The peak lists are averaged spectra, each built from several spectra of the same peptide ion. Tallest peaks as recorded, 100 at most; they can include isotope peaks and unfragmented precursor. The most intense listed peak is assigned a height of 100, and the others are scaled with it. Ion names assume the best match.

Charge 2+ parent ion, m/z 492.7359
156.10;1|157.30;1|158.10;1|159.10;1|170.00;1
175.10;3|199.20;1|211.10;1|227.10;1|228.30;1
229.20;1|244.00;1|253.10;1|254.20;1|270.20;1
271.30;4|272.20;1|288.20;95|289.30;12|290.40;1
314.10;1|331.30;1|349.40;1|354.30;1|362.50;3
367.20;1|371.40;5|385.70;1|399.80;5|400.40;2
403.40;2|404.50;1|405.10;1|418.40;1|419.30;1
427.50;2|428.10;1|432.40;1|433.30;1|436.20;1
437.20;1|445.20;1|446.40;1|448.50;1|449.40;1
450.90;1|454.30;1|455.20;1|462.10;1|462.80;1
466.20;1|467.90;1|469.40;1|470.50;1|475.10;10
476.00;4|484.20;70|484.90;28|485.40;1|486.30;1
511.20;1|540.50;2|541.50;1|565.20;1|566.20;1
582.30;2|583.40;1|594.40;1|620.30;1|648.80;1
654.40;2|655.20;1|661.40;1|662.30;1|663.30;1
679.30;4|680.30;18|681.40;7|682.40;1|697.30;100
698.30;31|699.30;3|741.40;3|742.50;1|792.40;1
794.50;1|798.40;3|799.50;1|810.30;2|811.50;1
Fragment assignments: y1 +R at 175.10, y2 +I at 288.20, y3 +D at 403.40, y5 +NH at 654.40, y6 +S at 741.40, y6(2+) at 371.40, y7 +G at 798.40, y7(2+) at 399.80, b6 at 697.30, y2-NH3 at 271.30, b6-H2O at 679.30, b6-NH3 at 680.30, parent-H2O(2+) at 484.20, y3 M+1 at 404.50, b6-NH3 M+1 at 681.40, b6 M+1 at 698.30, y6 M+1 at 742.50, y7 M+1 at 799.50
Putative peptide: WGSNHDIR
Certainty: 0.99
Bonds covered: 6 of 7
Residues whose order the peaks leave open: N4-H5

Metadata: organism=Gallus gallus. The method of fragmentation was CID. Fragments were measured at unit resolution, so match them within 0.5 m/z.